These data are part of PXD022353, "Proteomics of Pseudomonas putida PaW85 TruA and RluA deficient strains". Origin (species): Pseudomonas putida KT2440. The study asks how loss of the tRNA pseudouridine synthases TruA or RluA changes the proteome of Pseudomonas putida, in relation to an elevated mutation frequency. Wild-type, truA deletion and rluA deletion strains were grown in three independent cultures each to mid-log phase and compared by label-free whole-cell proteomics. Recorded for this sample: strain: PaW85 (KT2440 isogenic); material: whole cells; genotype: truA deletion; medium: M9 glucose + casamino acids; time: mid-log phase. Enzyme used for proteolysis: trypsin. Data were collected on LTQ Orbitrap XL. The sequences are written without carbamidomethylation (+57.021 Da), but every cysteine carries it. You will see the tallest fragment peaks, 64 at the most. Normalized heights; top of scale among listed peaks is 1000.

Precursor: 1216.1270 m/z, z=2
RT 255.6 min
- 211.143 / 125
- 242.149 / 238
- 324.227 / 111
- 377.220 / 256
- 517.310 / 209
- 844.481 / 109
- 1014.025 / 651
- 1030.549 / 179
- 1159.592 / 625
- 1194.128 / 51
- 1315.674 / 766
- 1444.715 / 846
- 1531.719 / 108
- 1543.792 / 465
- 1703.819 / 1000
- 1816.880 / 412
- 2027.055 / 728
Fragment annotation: y5 at 517.310, y8 +DVI at 844.481, y10 +AD at 1030.549, y11 +E at 1159.592, y13 +GV at 1315.674, y14 +E at 1444.715, y15 +V at 1543.792, y16 +C at 1703.819, y17 +L at 1816.880, y19 +PL at 2027.055, y19++ at 1014.025, b3 +ALG at 242.149, internal PL at 211.143, internal PLL at 324.227
Plausible peptides:
1) ALGYPLLCVEGVEADDVIGTLAR (confidence 99%)
Modifications: only the fixed ones
Theoretical neutral mass: 2430.2465 Da
Precursor mass error: -2.9 ppm
Explained intensity: 94%
Taxon: Pseudomonas putida
Precursor neutral mass: 2430.239 Da
Order not fixed by the main ion series: A1-G3, P5-L6, G11-V12, A14-D15, D16-I18, G19-R23